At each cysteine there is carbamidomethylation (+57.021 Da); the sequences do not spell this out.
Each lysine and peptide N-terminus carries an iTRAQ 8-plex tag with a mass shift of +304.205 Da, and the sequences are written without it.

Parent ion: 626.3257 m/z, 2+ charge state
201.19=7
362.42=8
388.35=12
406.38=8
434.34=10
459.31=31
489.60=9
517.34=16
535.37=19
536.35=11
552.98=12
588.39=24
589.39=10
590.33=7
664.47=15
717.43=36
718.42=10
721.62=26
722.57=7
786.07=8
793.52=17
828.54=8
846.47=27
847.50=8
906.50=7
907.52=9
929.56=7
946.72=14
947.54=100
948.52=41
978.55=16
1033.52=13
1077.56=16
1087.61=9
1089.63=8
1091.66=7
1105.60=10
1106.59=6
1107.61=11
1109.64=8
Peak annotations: 459.31 = y4 | 588.39 = y5 | 717.43 = y6 | 846.47 = y7 | 406.38 = b1 | 535.37 = b2 | 664.47 = b3 | 793.52 = b4 | 907.52 = b5 | 978.55 = b6 | 1077.56 = b7 | 828.54 = y7-H2O | 517.34 = b2-H2O | 589.39 = y5 isotope | 718.42 = y6 isotope | 847.50 = y7 isotope
ID: TEEENAVR
Confidence: 99%
Theoretical neutral mass: 1250.6409 Da
Error: -3.3 ppm
Share of listed intensity explained: 43%
Backbone bonds with an ion: 7 of 7
Measured neutral mass: 1250.637 Da

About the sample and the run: The sample under study is from Rattus rattus. Proteolytic enzyme: trypsin. Instrument and fragmentation method: LTQ Orbitrap Velos, CID. MS2 resolution: low (0.5 m/z tolerance).